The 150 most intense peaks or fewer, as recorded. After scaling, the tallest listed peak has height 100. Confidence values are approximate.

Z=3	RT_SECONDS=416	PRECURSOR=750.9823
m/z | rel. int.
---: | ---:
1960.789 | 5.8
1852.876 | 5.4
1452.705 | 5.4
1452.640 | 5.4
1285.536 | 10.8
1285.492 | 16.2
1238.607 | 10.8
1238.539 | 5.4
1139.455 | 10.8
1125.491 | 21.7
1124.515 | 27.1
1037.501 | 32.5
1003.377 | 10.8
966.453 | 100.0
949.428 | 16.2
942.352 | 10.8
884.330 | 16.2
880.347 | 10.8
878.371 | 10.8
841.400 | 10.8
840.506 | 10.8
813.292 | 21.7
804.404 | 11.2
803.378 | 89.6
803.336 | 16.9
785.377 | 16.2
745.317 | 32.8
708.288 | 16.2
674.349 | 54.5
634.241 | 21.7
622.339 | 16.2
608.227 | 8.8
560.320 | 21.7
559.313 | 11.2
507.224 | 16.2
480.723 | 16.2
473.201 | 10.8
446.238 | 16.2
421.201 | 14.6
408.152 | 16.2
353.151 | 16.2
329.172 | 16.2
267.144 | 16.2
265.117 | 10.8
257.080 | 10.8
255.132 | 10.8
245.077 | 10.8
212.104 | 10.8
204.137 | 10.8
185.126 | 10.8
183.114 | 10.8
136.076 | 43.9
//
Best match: C[Glutathione]KFEEANSAYEDLNQGK
Match confidence: 0.80
Ions assigned: y2 (204.137); y4 (446.238); y5 (559.313); y6 (674.349); y7 (803.378); y8 (966.453); y9 (1037.501); y10 (1124.515); b4 (813.292); b5 (942.352); b9 (1285.492); y7-H2O (785.377); y8-NH3 (949.428); b9-H2O 2+ (634.241); p-NH3 3+ (745.317); internal ED (245.077); imm Y (136.076)

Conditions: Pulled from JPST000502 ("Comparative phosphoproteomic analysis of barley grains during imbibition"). Sample details: organism: Hordeum vulgare; strain: Golden Promise; material: embryo; extract: phosphopeptide enrichment (HAMMOC, titania). Digest: trypsin. Instrument = TripleTOF 5600.